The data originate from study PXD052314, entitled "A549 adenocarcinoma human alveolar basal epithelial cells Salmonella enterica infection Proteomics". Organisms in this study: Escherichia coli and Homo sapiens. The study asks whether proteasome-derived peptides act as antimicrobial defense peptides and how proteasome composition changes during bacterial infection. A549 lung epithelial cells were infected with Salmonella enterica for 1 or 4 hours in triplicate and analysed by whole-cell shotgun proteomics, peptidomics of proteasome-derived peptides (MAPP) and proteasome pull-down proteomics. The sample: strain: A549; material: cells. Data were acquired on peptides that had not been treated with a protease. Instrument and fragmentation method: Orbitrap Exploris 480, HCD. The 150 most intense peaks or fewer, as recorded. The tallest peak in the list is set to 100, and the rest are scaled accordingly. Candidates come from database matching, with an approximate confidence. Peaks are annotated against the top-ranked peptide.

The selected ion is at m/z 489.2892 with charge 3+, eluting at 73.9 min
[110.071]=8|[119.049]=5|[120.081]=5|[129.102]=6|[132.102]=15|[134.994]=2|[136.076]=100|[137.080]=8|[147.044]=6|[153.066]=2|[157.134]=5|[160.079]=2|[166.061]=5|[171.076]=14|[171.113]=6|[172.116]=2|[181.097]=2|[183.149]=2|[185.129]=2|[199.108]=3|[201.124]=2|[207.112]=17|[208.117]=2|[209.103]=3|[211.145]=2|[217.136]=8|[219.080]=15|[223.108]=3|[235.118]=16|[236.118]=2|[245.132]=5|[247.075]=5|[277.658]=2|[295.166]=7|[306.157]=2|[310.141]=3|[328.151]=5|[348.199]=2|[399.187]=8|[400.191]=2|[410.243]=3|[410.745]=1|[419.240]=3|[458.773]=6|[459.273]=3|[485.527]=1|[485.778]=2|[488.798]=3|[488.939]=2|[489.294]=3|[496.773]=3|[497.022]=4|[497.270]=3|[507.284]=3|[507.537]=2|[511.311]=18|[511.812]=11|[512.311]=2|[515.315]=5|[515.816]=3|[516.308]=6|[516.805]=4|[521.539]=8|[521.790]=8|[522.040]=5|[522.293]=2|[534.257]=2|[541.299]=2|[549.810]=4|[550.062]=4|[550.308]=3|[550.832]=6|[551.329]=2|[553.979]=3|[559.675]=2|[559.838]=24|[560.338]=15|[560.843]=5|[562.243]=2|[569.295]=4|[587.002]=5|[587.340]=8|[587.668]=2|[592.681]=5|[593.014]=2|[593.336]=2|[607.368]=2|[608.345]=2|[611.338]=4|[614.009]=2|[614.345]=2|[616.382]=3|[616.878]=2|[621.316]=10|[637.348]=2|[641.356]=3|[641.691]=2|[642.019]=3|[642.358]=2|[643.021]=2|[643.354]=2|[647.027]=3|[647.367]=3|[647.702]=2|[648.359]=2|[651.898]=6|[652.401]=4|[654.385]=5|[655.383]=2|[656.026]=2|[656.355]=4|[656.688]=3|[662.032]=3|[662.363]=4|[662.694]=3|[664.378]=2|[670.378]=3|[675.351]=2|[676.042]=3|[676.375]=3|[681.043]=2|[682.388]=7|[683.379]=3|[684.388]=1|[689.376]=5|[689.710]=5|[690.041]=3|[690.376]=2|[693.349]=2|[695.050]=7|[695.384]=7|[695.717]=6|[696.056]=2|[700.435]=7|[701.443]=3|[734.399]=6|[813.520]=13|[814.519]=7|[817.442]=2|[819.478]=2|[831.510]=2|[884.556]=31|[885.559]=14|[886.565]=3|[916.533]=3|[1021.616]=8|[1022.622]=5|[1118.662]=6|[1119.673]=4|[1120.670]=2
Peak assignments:
| m/z | ion |
|---|---|
| 136.076 | Imm-Y |
| 884.556 | y8+ |
| 559.838 | y10++ |
| 511.311 | y9++ |
| 207.112 | a2+ |
| 235.118 | int PH |
| 560.338 | y10++ M+1 |
| 885.559 | y8+ M+1 |
| 813.520 | y7+ |
| 511.812 | y9++ M+1 |
| 1021.616 | y9+ |
| 110.071 | Imm-H |
| 137.080 | Imm-Y M+1 |
| 700.435 | y6+ |
| 814.519 | y7+ M+1 |
| 550.832 | y10-H2O++ |
| 651.898 | y12++ |
| 1118.662 | y10+ |
| 560.843 | y10++ M+2 |
| 1022.622 | y9+ M+1 |
| 652.401 | y12++ M+1 |
| 1119.673 | y10+ M+1 |
| 886.565 | y8+ M+2 |
| 616.382 | y11++ |
| 419.240 | int ALPH |
| 209.103 | int HA |
| 701.443 | y6+ M+1 |
| 185.129 | y2-H2O+ |
| 208.117 | a2+ M+1 |
| 551.329 | y10-H2O++ M+1 |
| 607.368 | y11-H2O++ |
| 512.311 | y9++ M+2 |
| 306.157 | int PHA |
| 183.149 | int LP-CO |
| 1120.670 | y10+ M+2 |
| 211.145 | int LP |
Rank 1: YALPHAILRLDLA [0.99]
Modifications: none
Elemental formula: C69H112N18O17
Calculated monoisotopic mass: 1464.8453 Da
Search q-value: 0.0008
Neutral mass: 1464.846 Da
Residues whose order the peaks leave open: L8-A13